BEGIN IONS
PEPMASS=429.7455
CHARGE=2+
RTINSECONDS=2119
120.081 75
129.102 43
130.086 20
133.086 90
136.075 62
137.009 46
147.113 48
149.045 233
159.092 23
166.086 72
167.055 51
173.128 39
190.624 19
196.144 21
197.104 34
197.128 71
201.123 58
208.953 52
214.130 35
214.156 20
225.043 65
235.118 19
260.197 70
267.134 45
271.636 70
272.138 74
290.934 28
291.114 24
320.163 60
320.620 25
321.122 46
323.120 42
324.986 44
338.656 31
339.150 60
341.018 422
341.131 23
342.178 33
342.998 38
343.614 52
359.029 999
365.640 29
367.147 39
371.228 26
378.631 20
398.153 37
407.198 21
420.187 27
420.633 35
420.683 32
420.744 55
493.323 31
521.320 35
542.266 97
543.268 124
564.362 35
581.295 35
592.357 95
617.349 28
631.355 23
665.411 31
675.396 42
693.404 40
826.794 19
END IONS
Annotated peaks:
ion	m/z
y1 +F	166.086
y2 +T	267.134
b2 +GR	214.130
b5 +PPI	521.320
b6 +A	592.357
b7 +T	693.404
y3-18	320.163
b2-17	197.104
b7-18	675.396
a5	493.323
a6	564.362
a7	665.411
precursor-18(2+)	420.744
imm(F)	120.081
Peptide: GRPPIATF (about even, 50%)
Measured neutral mass: 857.476 Da

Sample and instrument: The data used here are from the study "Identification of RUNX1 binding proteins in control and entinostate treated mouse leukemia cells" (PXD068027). Source organism: Mus musculus. Conditions of this sample: strain: CM+ leukemia cells (Cbfb+/56M, Mx1-Cre+), mixed C57BL/6;129S background; material: leukemia cells, nuclear lysate; health: acute myeloid leukemia; treatment: vehicle (DMSO); time: 24 h; extract: anti-RUNX1 immunoprecipitation. Proteins were subjected to digestion with trypsin. Fragment spectra were generated by HCD and measured on Orbitrap Fusion Lumos.